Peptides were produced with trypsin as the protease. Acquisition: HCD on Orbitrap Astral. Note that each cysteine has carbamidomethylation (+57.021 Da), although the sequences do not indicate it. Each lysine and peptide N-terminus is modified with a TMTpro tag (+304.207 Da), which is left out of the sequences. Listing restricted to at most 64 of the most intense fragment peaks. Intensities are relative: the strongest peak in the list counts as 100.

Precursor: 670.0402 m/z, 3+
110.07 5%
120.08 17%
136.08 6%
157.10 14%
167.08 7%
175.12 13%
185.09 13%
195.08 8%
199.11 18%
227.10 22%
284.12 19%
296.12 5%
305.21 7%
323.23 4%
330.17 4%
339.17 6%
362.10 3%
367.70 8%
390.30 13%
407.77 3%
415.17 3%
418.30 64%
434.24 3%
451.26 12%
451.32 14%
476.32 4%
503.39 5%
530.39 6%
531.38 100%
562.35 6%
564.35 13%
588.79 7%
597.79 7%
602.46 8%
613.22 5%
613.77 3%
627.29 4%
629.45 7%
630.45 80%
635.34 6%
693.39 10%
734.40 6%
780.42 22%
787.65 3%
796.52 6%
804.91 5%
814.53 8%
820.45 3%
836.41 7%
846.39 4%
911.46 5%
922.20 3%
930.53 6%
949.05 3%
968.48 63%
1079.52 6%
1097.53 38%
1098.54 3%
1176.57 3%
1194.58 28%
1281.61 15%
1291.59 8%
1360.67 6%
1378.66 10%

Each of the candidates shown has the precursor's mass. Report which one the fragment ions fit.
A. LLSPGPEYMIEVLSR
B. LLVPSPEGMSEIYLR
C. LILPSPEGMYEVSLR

B, peptide LLVPSPEGMSEIYLR. Matching b and y ions: 3 for A, 16 for B and 3 for C.

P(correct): 99%
Matched peaks: 175.12 -> y(1) | 451.26 -> y(3) | 564.35 -> y(4) | 693.39 -> y(5) | 780.42 -> y(6) | 911.46 -> y(7) | 968.48 -> y(8) | 1097.53 -> y(9) | 1194.58 -> y(10) | 597.79 -> y(10) 2+ | 1281.61 -> y(11) | 1378.66 -> y(12) | 418.30 -> b(1) | 531.38 -> b(2) | 630.45 -> b(3) | 814.53 -> b(5) | 434.24 -> y(3)-NH3 | 1079.52 -> y(9)-H2O | 1176.57 -> y(10)-H2O | 588.79 -> y(10)-H2O 2+ | 796.52 -> b(5)-H2O | 390.30 -> a(1) | 503.39 -> a(2) | 602.46 -> a(3) | 157.10 -> int. PS-CO | 167.08 -> int. PS-H2O | 185.09 -> int. PS | 199.11 -> int. PE-CO | 227.10 -> int. PE | 284.12 -> int. PEG | 330.17 -> int. SEI | 136.08 -> imm. Y | 305.21 -> intact tag